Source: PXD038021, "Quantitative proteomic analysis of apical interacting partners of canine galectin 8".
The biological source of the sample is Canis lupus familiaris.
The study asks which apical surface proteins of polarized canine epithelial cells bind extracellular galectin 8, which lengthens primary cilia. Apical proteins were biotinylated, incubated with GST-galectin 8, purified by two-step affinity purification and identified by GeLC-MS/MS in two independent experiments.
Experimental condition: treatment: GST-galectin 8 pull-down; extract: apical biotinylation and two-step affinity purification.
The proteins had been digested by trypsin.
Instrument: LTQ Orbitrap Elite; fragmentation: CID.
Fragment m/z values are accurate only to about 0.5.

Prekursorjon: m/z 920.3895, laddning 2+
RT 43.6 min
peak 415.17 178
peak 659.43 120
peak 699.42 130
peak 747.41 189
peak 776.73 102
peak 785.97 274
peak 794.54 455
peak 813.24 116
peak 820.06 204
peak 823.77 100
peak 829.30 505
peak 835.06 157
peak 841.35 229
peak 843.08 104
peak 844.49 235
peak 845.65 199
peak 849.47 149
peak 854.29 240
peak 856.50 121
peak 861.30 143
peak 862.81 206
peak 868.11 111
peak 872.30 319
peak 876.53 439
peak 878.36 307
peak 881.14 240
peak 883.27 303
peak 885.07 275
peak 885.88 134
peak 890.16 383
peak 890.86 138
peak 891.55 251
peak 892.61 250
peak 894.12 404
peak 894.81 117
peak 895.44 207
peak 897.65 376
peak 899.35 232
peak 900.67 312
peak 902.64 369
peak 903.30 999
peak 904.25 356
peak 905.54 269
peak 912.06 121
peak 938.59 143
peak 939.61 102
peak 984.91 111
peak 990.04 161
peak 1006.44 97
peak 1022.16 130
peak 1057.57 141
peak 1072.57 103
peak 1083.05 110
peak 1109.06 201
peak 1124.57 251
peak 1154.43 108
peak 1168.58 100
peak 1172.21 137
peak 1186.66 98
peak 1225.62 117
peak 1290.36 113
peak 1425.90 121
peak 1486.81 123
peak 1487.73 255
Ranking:
* GENNPGFQNVDDAQTSF | 90%
Mods: none
Formula: C77H110N22O31
Error: -3.4 ppm
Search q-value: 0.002
Measured neutral mass: 1838.764 Da
Residues the ladder does not order: G1-N4, P5-F7, N9-V10, D11-Q14, T15-F17
Assignments:
  1124.57 y_10
  415.17 b_4
  844.49 b_8
  1057.57 b_10
  1486.81 b_14
  699.42 b_7-NH3
  1154.43 b_11-H2O